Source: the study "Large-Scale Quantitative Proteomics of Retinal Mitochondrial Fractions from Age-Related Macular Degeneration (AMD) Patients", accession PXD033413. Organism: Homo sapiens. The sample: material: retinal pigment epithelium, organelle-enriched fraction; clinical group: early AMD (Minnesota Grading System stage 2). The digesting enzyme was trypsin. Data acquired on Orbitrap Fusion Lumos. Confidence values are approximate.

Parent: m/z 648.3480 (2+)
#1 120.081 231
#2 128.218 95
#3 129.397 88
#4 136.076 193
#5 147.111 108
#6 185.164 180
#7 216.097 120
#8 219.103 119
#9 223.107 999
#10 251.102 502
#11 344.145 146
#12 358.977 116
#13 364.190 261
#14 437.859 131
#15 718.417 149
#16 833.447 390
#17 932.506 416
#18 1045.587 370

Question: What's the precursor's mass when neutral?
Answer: Taking the proton mass 1.00728 off the m/z and then multiplying by 2 gives 1294.681 Da.

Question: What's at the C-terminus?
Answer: Lysine, symbol K.

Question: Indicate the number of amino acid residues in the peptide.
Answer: Peptide length = 11 residues.

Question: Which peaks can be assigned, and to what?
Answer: immonium Y = 136.076 | y1 = 147.111 | a2 = 223.107 | b2 = 251.102 | internal-DLD = 344.145 | b3 = 364.190 | y6 = 718.417 | y7 = 833.447 | y8 = 932.506 | y9 = 1045.587

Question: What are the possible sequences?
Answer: SYLVDLDMVLK
Assignment confidence: 0.99

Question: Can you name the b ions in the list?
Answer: b2 and b3.